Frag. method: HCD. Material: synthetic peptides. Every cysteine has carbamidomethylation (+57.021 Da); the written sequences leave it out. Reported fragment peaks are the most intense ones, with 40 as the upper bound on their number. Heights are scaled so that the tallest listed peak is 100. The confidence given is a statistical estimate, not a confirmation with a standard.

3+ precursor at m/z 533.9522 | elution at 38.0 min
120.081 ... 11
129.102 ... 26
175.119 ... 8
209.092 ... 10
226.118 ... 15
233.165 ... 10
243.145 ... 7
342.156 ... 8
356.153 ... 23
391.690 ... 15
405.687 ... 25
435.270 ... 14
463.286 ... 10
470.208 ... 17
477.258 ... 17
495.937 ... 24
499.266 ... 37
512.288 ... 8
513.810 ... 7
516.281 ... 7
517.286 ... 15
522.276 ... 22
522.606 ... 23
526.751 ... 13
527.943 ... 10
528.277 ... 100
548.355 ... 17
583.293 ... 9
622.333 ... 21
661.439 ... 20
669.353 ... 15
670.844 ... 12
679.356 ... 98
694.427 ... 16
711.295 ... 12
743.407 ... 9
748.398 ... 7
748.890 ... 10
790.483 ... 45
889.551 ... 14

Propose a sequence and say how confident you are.
1) NKNGCHVELLFLR (very high, 99%)

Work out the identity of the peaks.
y1 (175.119); y3 (435.270); y4 (548.355); y5 (661.439); y6 (790.483); y7 (889.551); y8++ (513.810); y10++ (622.333); y11++ (679.356); y12++ (743.407); y12+++ (495.937); b2 (243.145); b6 (711.295); b6++ (356.153); b7++ (405.687); b8++ (470.208); b9++ (526.751); b10++ (583.293); y11-NH3++ (670.844); b2-NH3 (226.118); precursor-H2O+++ (527.943); precursor-NH3+++ (528.277); immonium F (120.081)